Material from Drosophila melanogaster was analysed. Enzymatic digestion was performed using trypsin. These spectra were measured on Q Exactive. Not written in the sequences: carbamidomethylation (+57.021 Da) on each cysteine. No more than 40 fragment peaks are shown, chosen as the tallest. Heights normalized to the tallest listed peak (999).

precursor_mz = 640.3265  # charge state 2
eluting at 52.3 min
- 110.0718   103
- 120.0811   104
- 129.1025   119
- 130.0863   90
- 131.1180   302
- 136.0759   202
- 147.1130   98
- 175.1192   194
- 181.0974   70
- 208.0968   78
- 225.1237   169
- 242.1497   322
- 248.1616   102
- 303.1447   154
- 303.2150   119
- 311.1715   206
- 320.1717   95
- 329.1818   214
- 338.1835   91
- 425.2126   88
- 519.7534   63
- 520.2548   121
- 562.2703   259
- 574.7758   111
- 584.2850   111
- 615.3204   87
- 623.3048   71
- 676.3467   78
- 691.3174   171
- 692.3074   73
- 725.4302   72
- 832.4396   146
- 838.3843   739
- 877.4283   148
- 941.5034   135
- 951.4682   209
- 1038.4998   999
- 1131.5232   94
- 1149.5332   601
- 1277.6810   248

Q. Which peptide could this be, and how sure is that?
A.
* IQSIFEHSYR | near certain

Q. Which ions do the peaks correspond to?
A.
- 1038.4998: y8
- 838.3843: y6
- 1149.5332: y9-NH3
- 242.1497: b2
- 562.2703: y4
- 329.1818: b3
- 951.4682: y7
- 311.1715: b3-H2O
- 136.0759: imm Y
- 175.1192: y1
- 691.3174: y5
- 225.1237: b2-NH3
- 574.7758: y9-H2O^2+
- 120.0811: imm F
- 110.0718: imm H
- 320.1717: y2-H2O
- 338.1835: y2
- 425.2126: y3
- 519.7534: y8^2+